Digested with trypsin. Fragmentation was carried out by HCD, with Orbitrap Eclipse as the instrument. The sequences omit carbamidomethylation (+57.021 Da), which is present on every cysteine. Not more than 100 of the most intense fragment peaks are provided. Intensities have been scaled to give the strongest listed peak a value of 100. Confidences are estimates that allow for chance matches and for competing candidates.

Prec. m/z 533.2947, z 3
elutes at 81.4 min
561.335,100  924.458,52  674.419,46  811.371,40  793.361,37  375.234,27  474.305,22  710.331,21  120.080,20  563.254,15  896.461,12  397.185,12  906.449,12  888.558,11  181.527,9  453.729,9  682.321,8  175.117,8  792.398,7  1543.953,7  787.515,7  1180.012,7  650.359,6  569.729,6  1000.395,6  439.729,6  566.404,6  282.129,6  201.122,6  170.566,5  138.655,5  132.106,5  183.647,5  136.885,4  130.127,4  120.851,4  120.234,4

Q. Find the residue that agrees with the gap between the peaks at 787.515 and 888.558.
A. The gap is 101.043, which matches threonine (T), residue mass 101.048.

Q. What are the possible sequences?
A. RQDYFTLLSVISR
How sure: very high, 99%
Could also be: none close

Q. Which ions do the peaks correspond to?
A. 120.080 is immonium F | 175.117 is y1+ | 201.122 is LS internal | 282.129 is b4++ | 375.234 is y3+ | 397.185 is b6-H2O++ | 453.729 is b7-H2O++ | 474.305 is y4+ | 561.335 is y5+ | 563.254 is b4+ | 674.419 is y6+ | 710.331 is b5+ | 787.515 is y7+ | 793.361 is b6-H2O+ | 811.371 is b6+ | 888.558 is y8+ | 896.461 is a7+ | 906.449 is b7-H2O+ | 924.458 is b7+

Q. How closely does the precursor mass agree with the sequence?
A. The computed m/z is 533.2947; the error is therefore -0.1 ppm.

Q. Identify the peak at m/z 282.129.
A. The peak at m/z 282.129 belongs to b4++, i.e. the first 4 residues (RQDY), charge 2+.